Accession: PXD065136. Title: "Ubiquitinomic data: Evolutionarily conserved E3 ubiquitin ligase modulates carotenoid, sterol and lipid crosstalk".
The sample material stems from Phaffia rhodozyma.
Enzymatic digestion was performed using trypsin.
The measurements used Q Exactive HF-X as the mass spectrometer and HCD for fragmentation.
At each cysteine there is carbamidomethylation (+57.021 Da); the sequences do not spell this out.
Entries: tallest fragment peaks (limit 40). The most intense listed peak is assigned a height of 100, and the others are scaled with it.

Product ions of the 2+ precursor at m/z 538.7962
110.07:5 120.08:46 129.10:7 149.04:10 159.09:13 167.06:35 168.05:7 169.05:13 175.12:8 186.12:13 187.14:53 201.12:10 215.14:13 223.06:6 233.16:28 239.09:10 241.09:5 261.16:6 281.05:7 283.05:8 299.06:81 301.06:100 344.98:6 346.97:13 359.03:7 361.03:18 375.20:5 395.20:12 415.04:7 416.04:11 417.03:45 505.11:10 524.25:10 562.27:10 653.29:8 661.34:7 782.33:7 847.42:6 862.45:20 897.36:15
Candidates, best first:
#1 TIATTLEEAK	60%
#2 other	40%
Peak identities:
110.07 5 unknown
120.08 46 unknown
129.10 7 y1-H2O
149.04 10 unknown
159.09 13 unknown
167.06 35 unknown
168.05 7 unknown
169.05 13 unknown
175.12 8 unknown
186.12 13 unknown
187.14 53 a2
201.12 10 y2-NH3
215.14 13 b2
223.06 6 unknown
233.16 28 unknown
239.09 10 unknown
241.09 5 unknown
261.16 6 unknown
281.05 7 unknown
283.05 8 unknown
299.06 81 unknown
301.06 100 unknown
344.98 6 unknown
346.97 13 unknown
359.03 7 unknown
361.03 18 unknown
375.20 5 unknown
395.20 12 unknown
415.04 7 unknown
416.04 11 unknown
417.03 45 unknown
505.11 10 unknown
524.25 10 unknown
562.27 10 unknown
653.29 8 unknown
661.34 7 unknown
782.33 7 unknown
847.42 6 unknown
862.45 20 y8
897.36 15 unknown